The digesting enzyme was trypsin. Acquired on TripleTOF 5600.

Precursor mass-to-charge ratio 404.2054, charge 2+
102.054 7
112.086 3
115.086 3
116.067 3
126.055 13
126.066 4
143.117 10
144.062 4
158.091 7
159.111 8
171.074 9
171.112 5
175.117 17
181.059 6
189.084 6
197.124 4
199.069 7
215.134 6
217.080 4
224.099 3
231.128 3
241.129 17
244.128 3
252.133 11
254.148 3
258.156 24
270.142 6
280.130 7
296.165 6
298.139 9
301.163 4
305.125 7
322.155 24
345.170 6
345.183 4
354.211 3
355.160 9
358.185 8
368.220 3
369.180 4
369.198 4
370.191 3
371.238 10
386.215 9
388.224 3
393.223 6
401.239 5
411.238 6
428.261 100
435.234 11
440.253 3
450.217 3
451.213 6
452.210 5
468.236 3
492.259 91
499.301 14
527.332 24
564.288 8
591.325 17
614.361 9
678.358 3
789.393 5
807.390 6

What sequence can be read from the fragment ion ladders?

Precursor: m/z 404.2054; charge: 2+; neutral mass: 806.396 Da.

y ladder as read from the C-terminus, with water plus a proton (19.018) as the base:
y1 175.117: +156.099 = R
y2 322.155: +147.038 = M(+15.99)
y3 435.234: +113.079 = L/I
y4 492.259: +57.025 = G
y5 591.325: +99.066 = V
y6 678.358: +87.033 = S
Beyond the last y ion, up to the whole peptide (MH+): 129.05 = E

The peptide comes out as ESVGLM[Oxidation]R, calculated mass 806.396 Da. Caveat: nothing in these steps tells L from I.

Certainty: near certain, 99%
Labelled peaks: y4-CH4SO 428.261 | y4 492.259 | y2-CH4SO 258.156 | y5-CH4SO 527.332 | y2 322.155 | y1 175.117 | y5 591.325 | y3 435.234 | y3-CH4SO 371.238 | b4-H2O 355.160 | b3-H2O 298.139 | y6-CH4SO 614.361 | b2-H2O 199.069 | y1-NH3 158.091 | y2-NH3 305.125 | a1 102.054 | a2 189.084 | parent 807.390 | y5++ 296.165 | b2 217.080 | y6 678.358 | int SVG 244.128 | imm R-NH3 112.086 | b5-H2O 468.236